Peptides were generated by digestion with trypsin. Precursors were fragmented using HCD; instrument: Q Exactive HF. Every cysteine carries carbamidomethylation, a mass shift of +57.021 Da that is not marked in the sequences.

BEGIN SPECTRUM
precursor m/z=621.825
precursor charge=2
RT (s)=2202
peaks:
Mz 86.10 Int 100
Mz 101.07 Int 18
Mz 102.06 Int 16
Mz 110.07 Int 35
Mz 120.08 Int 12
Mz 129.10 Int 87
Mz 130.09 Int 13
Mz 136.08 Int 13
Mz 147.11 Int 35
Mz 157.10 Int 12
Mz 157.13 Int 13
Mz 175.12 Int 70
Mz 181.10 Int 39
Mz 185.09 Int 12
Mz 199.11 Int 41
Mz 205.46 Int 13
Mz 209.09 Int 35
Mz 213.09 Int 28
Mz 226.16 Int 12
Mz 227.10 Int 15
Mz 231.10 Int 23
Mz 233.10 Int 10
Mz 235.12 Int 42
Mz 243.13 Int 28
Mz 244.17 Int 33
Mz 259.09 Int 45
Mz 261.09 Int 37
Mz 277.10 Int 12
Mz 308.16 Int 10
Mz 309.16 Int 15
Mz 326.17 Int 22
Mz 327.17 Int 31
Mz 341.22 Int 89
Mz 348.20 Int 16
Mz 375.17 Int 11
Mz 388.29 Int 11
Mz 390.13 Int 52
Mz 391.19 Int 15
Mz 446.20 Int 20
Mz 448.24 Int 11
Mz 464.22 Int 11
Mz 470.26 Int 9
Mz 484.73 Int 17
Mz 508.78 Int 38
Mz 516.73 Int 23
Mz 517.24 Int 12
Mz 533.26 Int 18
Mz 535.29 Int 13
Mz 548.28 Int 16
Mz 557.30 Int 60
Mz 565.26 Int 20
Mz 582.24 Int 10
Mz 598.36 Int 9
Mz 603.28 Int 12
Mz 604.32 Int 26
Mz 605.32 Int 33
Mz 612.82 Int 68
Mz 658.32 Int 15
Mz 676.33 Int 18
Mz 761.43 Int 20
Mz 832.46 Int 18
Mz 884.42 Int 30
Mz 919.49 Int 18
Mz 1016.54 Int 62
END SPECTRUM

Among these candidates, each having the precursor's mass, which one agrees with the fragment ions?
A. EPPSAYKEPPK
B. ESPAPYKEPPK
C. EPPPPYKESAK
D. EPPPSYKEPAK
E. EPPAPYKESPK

EPPSAYKEPPK, candidate A.

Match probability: 0.99
Assignments:
y1: 147.11
y2: 244.17
y3: 341.22
y4: 470.26
y5: 598.36
y6: 761.43
y7: 832.46
y8: 919.49
y9: 1016.54
y9(2+): 508.78
y10(2+): 557.30
b2: 227.10
y1-18: 129.10
y1-17: 130.09
y2-18: 226.16
b2-18: 209.09
b5-18: 464.22
b8-18: 884.42
a1: 102.06
a2: 199.11
parent-18(2+): 612.82
int. PSAYKE: 676.33
Imm-Y: 136.08